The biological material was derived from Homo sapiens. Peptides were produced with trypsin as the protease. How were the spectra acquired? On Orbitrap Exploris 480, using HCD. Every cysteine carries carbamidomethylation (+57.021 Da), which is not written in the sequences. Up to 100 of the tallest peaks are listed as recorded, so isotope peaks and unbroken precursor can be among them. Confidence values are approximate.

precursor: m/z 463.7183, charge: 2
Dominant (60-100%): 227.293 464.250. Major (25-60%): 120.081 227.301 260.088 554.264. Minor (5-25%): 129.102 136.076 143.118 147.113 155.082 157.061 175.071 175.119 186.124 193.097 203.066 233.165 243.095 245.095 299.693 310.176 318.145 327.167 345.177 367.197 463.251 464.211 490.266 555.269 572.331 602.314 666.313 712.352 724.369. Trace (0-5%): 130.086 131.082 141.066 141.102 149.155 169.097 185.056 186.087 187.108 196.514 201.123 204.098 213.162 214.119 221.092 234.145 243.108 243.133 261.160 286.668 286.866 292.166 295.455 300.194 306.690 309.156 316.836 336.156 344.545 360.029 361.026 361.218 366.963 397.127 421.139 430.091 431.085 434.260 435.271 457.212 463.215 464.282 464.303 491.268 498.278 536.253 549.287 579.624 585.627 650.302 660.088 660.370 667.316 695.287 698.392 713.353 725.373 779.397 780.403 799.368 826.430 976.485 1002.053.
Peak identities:
147.11 y1
310.18 y2
457.21 y3
554.26 y4
724.37 y6
203.07 b2
260.09 b3
129.10 y1-H2O
130.09 y1-NH3
292.17 y2-H2O
490.27 y4-CH4SO
536.25 y4-H2O
660.37 y6-CH4SO
185.06 b2-H2O
175.07 a2
136.08 imm. Y
491.27 y4-CH4SO M+1
555.27 y4 M+1
725.37 y6 M+1
Best match: SDGIPM(ox)YK
ID confidence: 0.99
PTMs: oxidation on M6 | Formula: C40H63N9O14S | Calculated mass: 925.4215 Da | Precursor mass error: +0.6 ppm | Intensity explained: 27%